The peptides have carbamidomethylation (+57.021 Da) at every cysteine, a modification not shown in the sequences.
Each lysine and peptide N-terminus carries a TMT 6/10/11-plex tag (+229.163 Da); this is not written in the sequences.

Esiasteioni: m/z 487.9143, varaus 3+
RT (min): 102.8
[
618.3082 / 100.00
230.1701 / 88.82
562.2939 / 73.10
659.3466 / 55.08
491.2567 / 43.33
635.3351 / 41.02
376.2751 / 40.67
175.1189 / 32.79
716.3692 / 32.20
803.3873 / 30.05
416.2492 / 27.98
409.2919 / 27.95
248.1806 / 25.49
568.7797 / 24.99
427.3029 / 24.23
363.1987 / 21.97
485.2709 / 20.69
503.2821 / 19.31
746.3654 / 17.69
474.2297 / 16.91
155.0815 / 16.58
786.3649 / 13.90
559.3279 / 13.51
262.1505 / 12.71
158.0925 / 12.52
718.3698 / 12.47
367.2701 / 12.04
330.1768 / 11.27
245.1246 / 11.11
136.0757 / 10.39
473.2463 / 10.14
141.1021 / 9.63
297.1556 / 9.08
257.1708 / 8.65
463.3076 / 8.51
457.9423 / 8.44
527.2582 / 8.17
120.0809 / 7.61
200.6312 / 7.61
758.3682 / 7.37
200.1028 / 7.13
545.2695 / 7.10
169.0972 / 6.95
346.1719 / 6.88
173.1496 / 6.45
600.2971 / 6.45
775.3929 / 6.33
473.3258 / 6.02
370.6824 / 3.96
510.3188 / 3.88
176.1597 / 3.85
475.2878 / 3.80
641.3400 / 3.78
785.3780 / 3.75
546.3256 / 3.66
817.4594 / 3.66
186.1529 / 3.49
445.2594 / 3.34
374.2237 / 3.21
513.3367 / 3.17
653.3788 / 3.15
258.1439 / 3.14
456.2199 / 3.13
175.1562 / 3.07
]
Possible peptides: {"WSDQGPAQTSR": "near certain"}
Monoisotopic mass: 1460.7211 Da | Share of listed intensity explained: 69% | Cleavages seen: 10 of 10 | From protein: 182 kDa tankyrase-1-binding protein (TNKS1BP1, Q9C0C2) | Measured neutral mass: 1460.721 Da | Order not shown by the fragments: none
Fragment assignments: 618.3082 b3, 230.1701 cleaved tag, 562.2939 y5, 659.3466 y6, 491.2567 y4, 175.1189 y1, 716.3692 y7, 803.3873 b5, 416.2492 b1, 363.1987 y3, 485.2709 b2-H2O, 503.2821 b2, 746.3654 b4, 474.2297 y4-NH3, 155.0815 int GP, 786.3649 b5-NH3, 262.1505 y2, 158.0925 y1-NH3, 718.3698 a4, 330.1768 y6++, 245.1246 y2-NH3, 473.2463 y4-H2O, 141.1021 int PA-CO, 297.1556 int PAQ, 200.1028 int AQ, 545.2695 y5-NH3, 169.0972 int PA, 346.1719 y3-NH3, 600.2971 b3-H2O, 775.3929 a5, 475.2878 a2, 641.3400 y6-H2O, 785.3780 b5-H2O

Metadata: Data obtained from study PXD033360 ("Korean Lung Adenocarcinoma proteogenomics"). Species sampled: Homo sapiens. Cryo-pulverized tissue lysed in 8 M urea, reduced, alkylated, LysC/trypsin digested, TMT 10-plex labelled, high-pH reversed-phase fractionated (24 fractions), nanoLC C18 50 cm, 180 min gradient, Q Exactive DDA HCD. Experimental condition: material: lung tissue; clinical group: never-smoker lung adenocarcinoma without EGFR or ALK alteration; extract: tryptic peptides, high-pH reversed-phase fraction, global proteome; fraction: 11. Proteins were subjected to digestion with trypsin. For these measurements the instrument was Q Exactive and fragmentation was done by HCD.